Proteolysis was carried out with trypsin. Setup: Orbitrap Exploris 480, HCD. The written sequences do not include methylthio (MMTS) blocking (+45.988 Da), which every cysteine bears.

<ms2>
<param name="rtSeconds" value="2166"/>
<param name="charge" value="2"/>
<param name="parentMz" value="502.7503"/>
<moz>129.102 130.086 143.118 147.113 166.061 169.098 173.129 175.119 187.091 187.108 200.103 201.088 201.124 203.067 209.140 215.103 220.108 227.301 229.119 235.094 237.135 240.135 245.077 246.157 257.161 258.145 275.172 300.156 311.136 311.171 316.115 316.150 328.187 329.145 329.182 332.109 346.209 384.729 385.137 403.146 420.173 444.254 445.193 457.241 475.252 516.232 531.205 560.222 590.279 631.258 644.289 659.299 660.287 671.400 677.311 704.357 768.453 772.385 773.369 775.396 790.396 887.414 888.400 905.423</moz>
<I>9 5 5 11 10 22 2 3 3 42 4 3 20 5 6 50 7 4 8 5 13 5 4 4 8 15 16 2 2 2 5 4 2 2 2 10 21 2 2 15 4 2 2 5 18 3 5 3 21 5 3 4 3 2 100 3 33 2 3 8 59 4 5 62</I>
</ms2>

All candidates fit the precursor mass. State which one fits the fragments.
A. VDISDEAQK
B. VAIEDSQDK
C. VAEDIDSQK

A, sequence VDISDEAQK.

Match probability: 99%
Matched peaks: {"129.102": "y1-H2O", "130.086": "y1-NH3", "147.113": "y1", "173.129": "int IS-CO", "187.108": "a2", "200.103": "int AQ", "201.088": "int EA", "201.124": "int IS", "203.067": "int SD", "215.103": "b2", "229.119": "int DI", "245.077": "int DE", "257.161": "y2-H2O", "258.145": "y2-NH3", "275.172": "y2", "311.136": "int EAQ-H2O", "316.115": "int DEA", "316.150": "int DIS", "328.187": "b3", "329.145": "int EAQ", "329.182": "y3-NH3", "332.109": "int SDE", "346.209": "y3", "403.146": "int SDEA", "445.193": "int ISDE", "457.241": "y4-H2O", "475.252": "y4", "590.279": "y5", "660.287": "y6-NH3", "677.311": "y6", "772.385": "y7-H2O", "773.369": "y7-NH3", "790.396": "y7", "887.414": "y8-H2O", "888.400": "y8-NH3", "905.423": "y8"}